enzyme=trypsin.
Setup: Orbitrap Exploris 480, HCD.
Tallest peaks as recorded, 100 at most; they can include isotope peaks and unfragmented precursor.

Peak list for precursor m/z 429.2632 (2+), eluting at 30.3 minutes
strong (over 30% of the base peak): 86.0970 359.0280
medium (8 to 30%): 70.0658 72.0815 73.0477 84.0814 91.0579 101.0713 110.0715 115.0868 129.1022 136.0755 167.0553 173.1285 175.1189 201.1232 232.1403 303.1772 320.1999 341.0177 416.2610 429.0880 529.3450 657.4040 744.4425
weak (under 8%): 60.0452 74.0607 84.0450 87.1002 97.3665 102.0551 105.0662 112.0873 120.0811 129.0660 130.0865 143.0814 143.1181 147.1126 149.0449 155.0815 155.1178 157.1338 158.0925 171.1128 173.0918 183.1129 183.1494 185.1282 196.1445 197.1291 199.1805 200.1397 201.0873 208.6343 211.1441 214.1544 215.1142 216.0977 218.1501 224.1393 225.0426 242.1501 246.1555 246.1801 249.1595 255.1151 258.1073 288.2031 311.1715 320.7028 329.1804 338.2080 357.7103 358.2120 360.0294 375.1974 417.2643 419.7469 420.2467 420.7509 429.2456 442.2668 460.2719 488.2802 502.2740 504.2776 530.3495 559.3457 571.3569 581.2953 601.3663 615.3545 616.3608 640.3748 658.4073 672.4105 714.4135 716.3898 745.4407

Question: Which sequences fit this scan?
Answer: LSQILAGR, high

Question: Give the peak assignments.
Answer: 175.1189 (y1), 232.1403 (y2), 303.1772 (y3), 416.2610 (y4), 208.6343 (y4++), 529.3450 (y5), 657.4040 (y6), 744.4425 (y7), 201.1232 (b2), 329.1804 (b3), 442.2668 (b4), 158.0925 (y1-NH3), 215.1142 (y2-NH3), 640.3748 (y6-NH3), 183.1129 (b2-H2O), 311.1715 (b3-H2O), 173.1285 (a2), 242.1501 (internal LAG), 60.0452 (imm. S), 84.0450 (imm. Q-NH3), 86.0970 (imm. L/I), 101.0713 (imm. Q), 112.0873 (imm. R-NH3), 87.1002 (imm. L/I isotope), 417.2643 (y4 isotope), 530.3495 (y5 isotope), 658.4073 (y6 isotope), 745.4407 (y7 isotope)
Another precursor seems to contribute: AADLLEAR [z=2] - 143.0814 (b2), 246.1555 (y2), 258.1073 (b3), 375.1974 (y3), 488.2802 (y4), 601.3663 (y5), 716.3898 (y6)